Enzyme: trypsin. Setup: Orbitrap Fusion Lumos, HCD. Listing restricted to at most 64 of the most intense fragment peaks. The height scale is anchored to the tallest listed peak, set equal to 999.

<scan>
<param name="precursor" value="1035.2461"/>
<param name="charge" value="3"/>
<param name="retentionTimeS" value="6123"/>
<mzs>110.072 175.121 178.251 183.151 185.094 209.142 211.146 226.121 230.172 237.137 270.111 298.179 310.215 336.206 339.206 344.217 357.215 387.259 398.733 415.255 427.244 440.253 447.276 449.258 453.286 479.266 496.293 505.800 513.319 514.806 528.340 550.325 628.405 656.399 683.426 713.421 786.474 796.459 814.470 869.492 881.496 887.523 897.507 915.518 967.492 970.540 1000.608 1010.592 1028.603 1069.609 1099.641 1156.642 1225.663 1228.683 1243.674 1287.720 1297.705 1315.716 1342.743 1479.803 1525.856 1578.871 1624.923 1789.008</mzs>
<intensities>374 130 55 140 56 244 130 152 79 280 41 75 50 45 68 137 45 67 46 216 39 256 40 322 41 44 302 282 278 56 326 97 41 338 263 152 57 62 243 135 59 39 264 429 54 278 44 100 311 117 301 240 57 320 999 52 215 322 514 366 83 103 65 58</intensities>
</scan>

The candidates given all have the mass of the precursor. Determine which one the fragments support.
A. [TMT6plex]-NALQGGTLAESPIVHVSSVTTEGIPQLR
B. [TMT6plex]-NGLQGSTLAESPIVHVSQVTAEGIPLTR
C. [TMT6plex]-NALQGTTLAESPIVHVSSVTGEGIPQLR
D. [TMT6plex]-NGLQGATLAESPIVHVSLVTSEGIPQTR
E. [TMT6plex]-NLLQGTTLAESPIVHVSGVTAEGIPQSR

Candidate C: [TMT6plex]-NALQGTTLAESPIVHVSSVTGEGIPQLR. A count of matched b and y ions gives 8 for A, 4 for B, 26 for C, 2 for D and 2 for E.

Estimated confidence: high
Peaks accounted for:
- 175.121: y(1) +R
- 513.319: y(4) +PQL
- 683.426: y(6) +GI
- 869.492: y(8) +GE
- 970.540: y(9) +T
- 1069.609: y(10) +V
- 1156.642: y(11) +S
- 1243.674: y(12) +S
- 1342.743: y(13) +V
- 1479.803: y(14) +H
- 1578.871: y(15) +V
- 1789.008: y(17) +PI
- 344.217: b(1) +[TMT6plex]-N
- 415.255: b(2) +A
- 528.340: b(3) +L
- 656.399: b(4) +Q
- 713.421: b(5) +G
- 814.470: b(6) +T
- 915.518: b(7) +T
- 1028.603: b(8) +L
- 1099.641: b(9) +A
- 1228.683: b(10) +E
- 1315.716: b(11) +S
- 1525.856: b(13) +PI
- 1624.923: b(14) +V
- 881.496: b(15)(2+) +H
- 496.293: y(4)-NH3
- 1225.663: y(12)-H2O
- 796.459: b(6)-H2O
- 897.507: b(7)-H2O
- 1010.592: b(8)-H2O
- 1297.705: b(11)-H2O
- 387.259: a(2)
- 628.405: a(4)
- 786.474: a(6)
- 887.523: a(7)
- 1000.608: a(8)
- 1287.720: a(11)
- 183.151: PI-CO internal
- 185.094: SP internal
- 209.142: VH-CO internal
- 211.146: PI internal
- 226.121: PQ internal
- 237.137: VH internal
- 298.179: SPI internal
- 310.215: PIV internal
- 336.206: VHV internal
- 339.206: IPQ internal
- 447.276: PIVH internal
- 110.072: Imm-H
- 230.172: whole tag